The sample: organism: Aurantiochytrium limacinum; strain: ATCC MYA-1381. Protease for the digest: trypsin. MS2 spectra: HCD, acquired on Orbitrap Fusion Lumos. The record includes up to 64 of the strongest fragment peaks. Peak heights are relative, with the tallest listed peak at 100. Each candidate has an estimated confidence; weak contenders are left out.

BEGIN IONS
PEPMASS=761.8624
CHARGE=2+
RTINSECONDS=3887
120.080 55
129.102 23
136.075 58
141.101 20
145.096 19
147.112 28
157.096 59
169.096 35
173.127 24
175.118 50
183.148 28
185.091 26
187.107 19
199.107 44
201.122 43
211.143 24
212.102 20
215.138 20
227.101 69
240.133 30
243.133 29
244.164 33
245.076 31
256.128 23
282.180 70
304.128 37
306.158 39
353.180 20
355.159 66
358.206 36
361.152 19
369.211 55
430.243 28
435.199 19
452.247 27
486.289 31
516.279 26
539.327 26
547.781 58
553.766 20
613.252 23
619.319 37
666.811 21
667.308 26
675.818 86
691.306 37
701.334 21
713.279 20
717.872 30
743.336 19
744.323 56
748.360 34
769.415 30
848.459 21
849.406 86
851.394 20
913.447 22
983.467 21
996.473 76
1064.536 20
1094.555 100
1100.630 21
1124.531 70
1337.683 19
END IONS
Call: ATPEQFTEALEMR (confident, 99%)
Elemental formula: C65H103N17O23S
Monoisotopic mass: 1521.7133 Da
Precursor mass error: -2.0 ppm
Matched intensity: 31%
Cleavages seen: 9 of 12
Precursor neutral mass: 1521.710 Da
What each peak is: F immonium at 120.080; a2+ at 145.096; y1+ at 175.118; y2+ at 306.158; int(PEQ) at 355.159; y3+ at 435.199; y9-H2O++ at 553.766; y5+ at 619.319; y11-H2O++ at 666.811; y11-NH3++ at 667.308; y11++ at 675.818; y6+ at 748.360; y7+ at 849.406; y8+ at 996.473; y9+ at 1124.531